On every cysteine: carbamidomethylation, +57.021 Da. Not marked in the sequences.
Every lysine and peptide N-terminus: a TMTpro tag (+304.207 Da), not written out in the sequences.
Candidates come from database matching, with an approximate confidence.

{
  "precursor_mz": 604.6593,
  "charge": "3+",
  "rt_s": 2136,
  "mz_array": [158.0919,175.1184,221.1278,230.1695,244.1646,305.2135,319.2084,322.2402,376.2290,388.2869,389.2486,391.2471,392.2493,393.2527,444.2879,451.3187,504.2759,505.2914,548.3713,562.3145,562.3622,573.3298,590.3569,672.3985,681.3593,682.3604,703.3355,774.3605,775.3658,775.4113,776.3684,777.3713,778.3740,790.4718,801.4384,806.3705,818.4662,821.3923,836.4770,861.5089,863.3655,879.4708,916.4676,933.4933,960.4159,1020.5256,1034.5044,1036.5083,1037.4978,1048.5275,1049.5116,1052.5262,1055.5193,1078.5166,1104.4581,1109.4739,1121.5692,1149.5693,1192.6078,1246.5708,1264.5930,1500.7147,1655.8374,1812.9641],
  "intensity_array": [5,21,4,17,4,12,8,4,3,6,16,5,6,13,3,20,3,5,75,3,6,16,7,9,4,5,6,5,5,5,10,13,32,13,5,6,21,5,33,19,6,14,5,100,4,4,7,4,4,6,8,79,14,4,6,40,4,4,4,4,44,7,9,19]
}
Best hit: REVEN[+0.9840]SEDPK
Match probability: 0.99
Mods: deamidation on N5; Molecular formula: C64[13C]14H128N16[15N]4O28; Monoisotopic mass: 1810.9558 Da; Precursor error: +0.1 ppm; Cleavages seen: 7 of 9; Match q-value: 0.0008; Protein: Vinculin (Vcl, Q64727); Species: Mus musculus; Neutral mass: 1810.956 Da; Residues the ladder does not order: R1-E2, V3-E4
Fragment annotation:
mz,ion
933.49,b(5)
548.37,y(2)
1264.59,b(8)
818.47,b(4)
451.32,y(1)
573.33,b(2)-NH3
879.47,y(5)
790.47,a(4)
305.21,tag ion
672.40,b(3)-NH3
590.36,b(2)
562.36,a(2)
801.44,b(4)-NH3
775.41,y(4)-NH3
916.47,b(5)-NH3
1149.57,b(7)
1121.57,a(7)
1020.53,b(6)

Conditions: Source species: Mus musculus. Recorded for this sample: material: chondrocytes; extract: total protein (unenriched); fraction: 11. Digestion of the proteins employed trypsin. Source instrument: Orbitrap Fusion Lumos.